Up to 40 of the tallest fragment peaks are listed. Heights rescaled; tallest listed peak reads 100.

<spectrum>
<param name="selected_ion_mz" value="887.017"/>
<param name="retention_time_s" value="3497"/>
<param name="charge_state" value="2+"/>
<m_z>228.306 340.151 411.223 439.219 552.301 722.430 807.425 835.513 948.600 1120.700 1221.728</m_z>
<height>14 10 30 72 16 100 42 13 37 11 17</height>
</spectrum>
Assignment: (-17.03)-QDIVITTALIPGRPAPK [probable, 90%]
Mods: cyclisation to pyroglutamate on the N-terminus
Cleavages seen: 6 of 16
From protein: NAD(P) transhydrogenase subunit alpha part 1 (CCNA_03414, A0A0H3CC88)
Protein positions: 256-272
Organism: Caulobacter vibrioides
Labelled peaks: 340.151 is b3, 411.223 is a4, 439.219 is b4, 552.301 is b5, 722.430 is y7, 807.425 is b8-H2O, 835.513 is y8, 948.600 is y9, 1221.728 is y12

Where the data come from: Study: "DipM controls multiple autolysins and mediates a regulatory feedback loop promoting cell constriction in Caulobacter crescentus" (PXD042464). This one is from Caulobacter vibrioides. Sample details: strain: NA1000 derivative; material: cells; extract: anti-FLAG co-immunoprecipitation after formaldehyde crosslinking. The protein sample was treated with trypsin for digestion. MS instrument: Q Exactive Plus | fragmentation: HCD.